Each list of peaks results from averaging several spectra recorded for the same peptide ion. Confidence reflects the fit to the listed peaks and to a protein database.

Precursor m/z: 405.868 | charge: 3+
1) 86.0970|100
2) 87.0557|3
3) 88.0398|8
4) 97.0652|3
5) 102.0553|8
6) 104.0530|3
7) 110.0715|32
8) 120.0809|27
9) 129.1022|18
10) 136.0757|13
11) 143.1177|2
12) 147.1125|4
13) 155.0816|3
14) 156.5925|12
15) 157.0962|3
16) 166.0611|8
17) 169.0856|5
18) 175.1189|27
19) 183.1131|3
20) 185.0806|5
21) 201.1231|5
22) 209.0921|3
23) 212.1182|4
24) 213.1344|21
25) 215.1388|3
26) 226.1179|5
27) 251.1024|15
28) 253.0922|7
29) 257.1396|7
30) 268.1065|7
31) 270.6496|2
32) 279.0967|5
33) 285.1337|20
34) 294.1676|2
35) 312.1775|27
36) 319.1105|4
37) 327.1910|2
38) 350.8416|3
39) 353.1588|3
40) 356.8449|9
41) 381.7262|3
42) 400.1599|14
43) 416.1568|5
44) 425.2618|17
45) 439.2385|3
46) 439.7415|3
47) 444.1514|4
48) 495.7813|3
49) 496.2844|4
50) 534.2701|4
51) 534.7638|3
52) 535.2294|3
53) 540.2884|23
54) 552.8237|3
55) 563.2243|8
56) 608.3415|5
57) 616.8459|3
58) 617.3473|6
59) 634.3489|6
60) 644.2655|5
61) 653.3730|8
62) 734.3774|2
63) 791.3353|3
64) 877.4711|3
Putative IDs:
  FHDYLDLHR, 0.99
Peak assignments:
- y1, 175.1189
- y2, 312.1775
- y2 2+, 156.5925
- y3, 425.2618
- y3 2+, 213.1344
- y4, 540.2884
- y4 2+, 270.6496
- y5, 653.3730
- y5 2+, 327.1910
- y8 2+, 534.7638
- y8 3+, 356.8449
- b2, 285.1337
- b3, 400.1599
- b4, 563.2243
- b6, 791.3353
- y2-H2O, 294.1676
- a2, 257.1396
- a4, 535.2294
- DY-CO internal, 251.1024
- HD internal, 253.0922
- DY internal, 279.0967
- HDY internal, 416.1568
- imm(L/I), 86.0970
- imm(D), 88.0398
- imm(H), 110.0715
- imm(F), 120.0809
- imm(Y), 136.0757
- y2 2+ iso1, 157.0962

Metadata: This sample is of Escherichia coli origin. Fragmentation by HCD.